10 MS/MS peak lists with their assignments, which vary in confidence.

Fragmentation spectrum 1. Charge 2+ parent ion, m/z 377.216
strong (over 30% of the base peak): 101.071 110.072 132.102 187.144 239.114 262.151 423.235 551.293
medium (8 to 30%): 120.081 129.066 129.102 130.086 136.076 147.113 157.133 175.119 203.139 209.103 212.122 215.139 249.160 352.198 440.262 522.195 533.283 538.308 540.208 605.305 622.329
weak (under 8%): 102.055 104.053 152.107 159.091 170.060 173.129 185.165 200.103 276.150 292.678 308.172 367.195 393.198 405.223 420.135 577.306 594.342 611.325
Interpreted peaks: y1 +L 132.102; y2 +A 203.139; b2 +HT 239.114; b3 +L 352.198; b4 +A 423.235; b4++ 212.122; b5 +Q 551.293; b5++ 276.150; b6 +A 622.329; b4-H2O 405.223; b5-H2O 533.283; b6-NH3 605.305; int(TL-CO) 187.144; int(AQ) 200.103; int(TL) 215.139; Q immonium 101.071; H immonium 110.072
Peptide call: HTLAQAL
Conf.: strong
Runners-up: none
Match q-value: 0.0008 | Precursor neutral mass: 752.417 Da | Specificity: one end was not made by the enzyme

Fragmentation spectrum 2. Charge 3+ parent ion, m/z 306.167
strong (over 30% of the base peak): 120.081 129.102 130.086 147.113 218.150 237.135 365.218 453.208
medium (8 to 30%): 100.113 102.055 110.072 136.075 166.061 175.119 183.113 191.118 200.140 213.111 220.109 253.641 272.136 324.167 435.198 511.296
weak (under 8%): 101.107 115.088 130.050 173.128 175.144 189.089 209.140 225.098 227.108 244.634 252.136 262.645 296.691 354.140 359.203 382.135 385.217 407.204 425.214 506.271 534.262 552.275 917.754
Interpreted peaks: y1 +K 147.113; y2 +A 218.150; y3 +F 365.218; y3++ 183.113; b2 +VH 237.135; b3 +S 324.167; b4 +E 453.208; b4++ 227.108; b5 +V 552.275; y1-H2O 129.102; y1-NH3 130.086; y2-H2O 200.140; b4-H2O 435.198; b5-H2O 534.262; a2 209.140; a4 425.214; int(HS) 225.098; int(HSE) 354.140; K immonium 101.107; E immonium 102.055; H immonium 110.072; F immonium 120.081
Peptide call: VHSEVFAK
Conf.: very strong
Runners-up: none
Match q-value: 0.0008 | Precursor neutral mass: 915.479 Da | Specificity: one end was not made by the enzyme

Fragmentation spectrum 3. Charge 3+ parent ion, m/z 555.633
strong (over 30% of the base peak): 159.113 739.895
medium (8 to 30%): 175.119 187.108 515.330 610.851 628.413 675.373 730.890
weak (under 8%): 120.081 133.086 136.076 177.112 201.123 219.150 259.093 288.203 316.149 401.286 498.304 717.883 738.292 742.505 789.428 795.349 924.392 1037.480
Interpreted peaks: y1 +R 175.119; y2 +L 288.203; y3 +L 401.286; y4 +N 515.330; y5 +L 628.413; y10++ 610.851; y11++ +E 675.373; y12++ +E 739.895; y13++ +V 789.428; b2 +SV 187.108; b3 +E 316.149; b8 924.392; b9 +L 1037.480; y4-NH3 498.304; y12-H2O++ 730.890; a2 159.113; int(EE) 259.093
Peptide call: SVEELNTELLNLLR + a sodium ion in place of a proton (+21.982 Da) (site open)
Conf.: strong
Runners-up: none
Precursor neutral mass: 1663.877 Da

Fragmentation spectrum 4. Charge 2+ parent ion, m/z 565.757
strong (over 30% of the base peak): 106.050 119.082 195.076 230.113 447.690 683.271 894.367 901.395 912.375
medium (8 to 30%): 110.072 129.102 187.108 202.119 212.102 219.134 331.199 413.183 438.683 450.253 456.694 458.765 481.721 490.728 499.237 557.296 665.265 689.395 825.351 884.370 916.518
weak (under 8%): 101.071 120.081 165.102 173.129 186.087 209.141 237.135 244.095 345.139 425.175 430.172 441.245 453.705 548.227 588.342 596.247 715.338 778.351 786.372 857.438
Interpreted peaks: y1 +S 106.050; y2 +L 219.134; y7 715.338; y8 +A 786.372; y9 +D 901.395; b2 +TQ 230.113; b3 +D 345.139; b8 825.351; b8++ 413.183; b9 +S 912.375; b9++ 456.694; y9-NH3 884.370; b2-H2O 212.102; b9-H2O 894.367; b9-H2O++ 447.690; a2 202.119; int(QD) 244.095; int(DATH) 425.175; Q immonium 101.071; H immonium 110.072
Peptide call: TQDATHGNSLS
Conf.: very strong
Runners-up: none
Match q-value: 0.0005 | Precursor neutral mass: 1129.499 Da | Specificity: one end was not made by the enzyme

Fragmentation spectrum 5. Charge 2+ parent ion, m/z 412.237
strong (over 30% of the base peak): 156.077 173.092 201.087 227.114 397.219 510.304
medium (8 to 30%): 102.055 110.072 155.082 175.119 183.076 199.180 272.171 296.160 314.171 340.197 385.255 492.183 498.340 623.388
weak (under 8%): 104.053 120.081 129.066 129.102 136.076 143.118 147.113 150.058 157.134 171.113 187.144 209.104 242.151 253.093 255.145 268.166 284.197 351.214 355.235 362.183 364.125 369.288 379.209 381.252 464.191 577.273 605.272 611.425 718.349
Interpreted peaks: y1 +H 156.077; y2 +A 227.114; y3 +L 340.197; y4 +G 397.219; y5 +I 510.304; y6 +L 623.388; b2 +EA 201.087; b3 +L 314.171; y2-H2O 209.104; y4-H2O 379.209; b2-H2O 183.076; b3-H2O 296.160; a1 102.055; a2 173.092; int(IG-CO) 143.118; int(IG) 171.113; int(GLA) 242.151; int(LIG) 284.197; int(ALIG) 355.235; H immonium 110.072
Peptide call: EALIGLAH
Conf.: very strong
Runners-up: none
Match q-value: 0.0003 | Precursor neutral mass: 822.459 Da | Specificity: one end was not made by the enzyme

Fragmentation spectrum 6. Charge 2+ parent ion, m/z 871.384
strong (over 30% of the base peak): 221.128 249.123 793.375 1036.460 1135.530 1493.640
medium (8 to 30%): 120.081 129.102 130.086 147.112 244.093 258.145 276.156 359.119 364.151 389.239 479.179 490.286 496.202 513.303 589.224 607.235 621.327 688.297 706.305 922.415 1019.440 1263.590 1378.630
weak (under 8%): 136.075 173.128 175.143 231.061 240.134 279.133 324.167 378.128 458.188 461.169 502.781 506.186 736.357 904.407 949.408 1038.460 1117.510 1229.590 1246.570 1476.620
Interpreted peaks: y1 +K 147.112; y2 +E 276.156; y3 +I 389.239; y4 +T 490.286; y5 +M 621.327; y6 +D 736.357; y7 +G 793.375; y8 +E 922.415; y9 +N 1036.460; y10 +V 1135.530; y11 +Q 1263.590; y12 +D 1378.630; y13 +D 1493.640; b2 +TF 249.123; b3 +D 364.151; b4 +D 479.179; b5 +Q 607.235; b6 +V 706.305; y1-H2O 129.102; y1-NH3 130.086; y2-H2O 258.145; y8-H2O 904.407; y9-NH3 1019.440; y10-H2O 1117.510; y11-NH3 1246.570; y13-NH3 1476.620; b4-H2O 461.169; b5-H2O 589.224; b6-H2O 688.297; a2 221.128; int(DD) 231.061; int(DQ) 244.093; int(DDQ) 359.119; int(FDD) 378.128; int(DDQV) 458.188; int(FDDQ) 506.186; F immonium 120.081
Peptide call: TFDDQVNEGDMTIEK
Conf.: very strong
Runners-up: none
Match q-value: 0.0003 | Precursor neutral mass: 1740.753 Da | Specificity: one end was not made by the enzyme

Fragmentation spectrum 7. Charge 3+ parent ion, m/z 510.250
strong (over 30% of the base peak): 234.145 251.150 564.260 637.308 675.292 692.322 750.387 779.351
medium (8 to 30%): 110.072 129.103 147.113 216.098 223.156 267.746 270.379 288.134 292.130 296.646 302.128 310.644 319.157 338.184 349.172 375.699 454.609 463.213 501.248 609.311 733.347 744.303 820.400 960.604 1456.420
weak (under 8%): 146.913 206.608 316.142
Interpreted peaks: y1 +K 147.113; y2 +S 234.145; y3 +N[+0.9840] 349.172; y4 +N 463.213; y5 +T 564.260; y6 +Q 692.322; y7 +S 779.351; b2 +LH 251.150; b3 +S 338.184; b6 +QGN 637.308; b6++ 319.157; b7 +L 750.387; b7++ 375.699; y1-H2O 129.103; y6-NH3 675.292; b6-NH3++ 310.644; b8-NH3 820.400; a2 223.156; a6 609.311; int(SQ) 216.098; H immonium 110.072
Peptide call: LHSQGNLSQTNN[+0.9840]SK
Conf.: very strong
Runners-up: none
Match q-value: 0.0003 | Precursor neutral mass: 1527.728 Da

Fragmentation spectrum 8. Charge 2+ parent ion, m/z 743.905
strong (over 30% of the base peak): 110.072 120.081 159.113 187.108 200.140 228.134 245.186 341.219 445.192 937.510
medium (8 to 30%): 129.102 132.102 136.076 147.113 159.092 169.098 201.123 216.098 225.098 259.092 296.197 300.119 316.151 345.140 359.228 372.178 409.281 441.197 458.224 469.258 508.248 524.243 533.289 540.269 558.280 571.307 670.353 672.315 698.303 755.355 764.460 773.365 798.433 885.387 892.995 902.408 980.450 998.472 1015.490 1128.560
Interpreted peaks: y1 +L 132.102; y2 +L 245.186; y3 +N 359.228; b2 +SV 187.108; b3 +E 316.151; b4 +E 445.192; b5 +L 558.280; b6 +N 672.315; b7 +T 773.365; b8 +E 902.408; b9 +L 1015.490; b10 +L 1128.560; y3-H2O 341.219; b2-H2O 169.098; b5-H2O 540.269; b7-H2O 755.355; b8-NH3 885.387; b9-NH3 998.472; a2 159.113; int(LN-CO) 200.140; int(NT) 216.098; int(LN) 228.134; int(EE) 259.092; int(NTE) 345.140; int(EEL) 372.178; int(ELNT) 458.224
Peptide call: SVEELNTELLNLL
Conf.: very strong
Runners-up: none
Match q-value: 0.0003 | Precursor neutral mass: 1485.795 Da | Specificity: one end was not made by the enzyme

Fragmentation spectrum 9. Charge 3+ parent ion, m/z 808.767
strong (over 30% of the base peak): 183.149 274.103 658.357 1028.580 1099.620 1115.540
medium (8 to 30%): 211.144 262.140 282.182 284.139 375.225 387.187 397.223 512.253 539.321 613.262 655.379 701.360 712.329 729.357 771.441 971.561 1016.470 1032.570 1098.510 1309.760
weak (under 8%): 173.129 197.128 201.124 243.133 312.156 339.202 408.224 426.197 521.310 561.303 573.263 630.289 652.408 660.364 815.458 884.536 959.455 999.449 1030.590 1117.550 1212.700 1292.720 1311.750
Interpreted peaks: no assignments
Peptide call: no reliable match
Precursor neutral mass: 2423.279 Da

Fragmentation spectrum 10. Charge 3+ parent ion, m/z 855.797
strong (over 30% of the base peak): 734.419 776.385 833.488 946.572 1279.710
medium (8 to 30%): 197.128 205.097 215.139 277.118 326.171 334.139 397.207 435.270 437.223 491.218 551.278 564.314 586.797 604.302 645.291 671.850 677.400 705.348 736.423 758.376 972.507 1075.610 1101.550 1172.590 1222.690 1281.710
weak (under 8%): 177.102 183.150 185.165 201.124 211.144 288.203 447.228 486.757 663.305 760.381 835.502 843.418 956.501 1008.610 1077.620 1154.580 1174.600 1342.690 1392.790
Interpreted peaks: y2 +IR 288.203; y3 +F 435.270; y4 +E 564.314; y5 +I 677.400; y6 +G 734.419; y7 +V 833.488; y8 +L 946.572; y9 +E 1075.610; b2 +LT 215.139; b2-H2O 197.128; b3-H2O 326.171; int(EF) 277.118; int(APVE) 397.207
Peptide call: LTEMITAPVEALGYELVGIEFIR at M+1
Conf.: very strong
Runners-up: none
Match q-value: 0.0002 | Precursor neutral mass: 2564.369 Da (M+1 peak)

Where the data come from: Protease for the digest: trypsin. The instrument in this experiment was Q Exactive.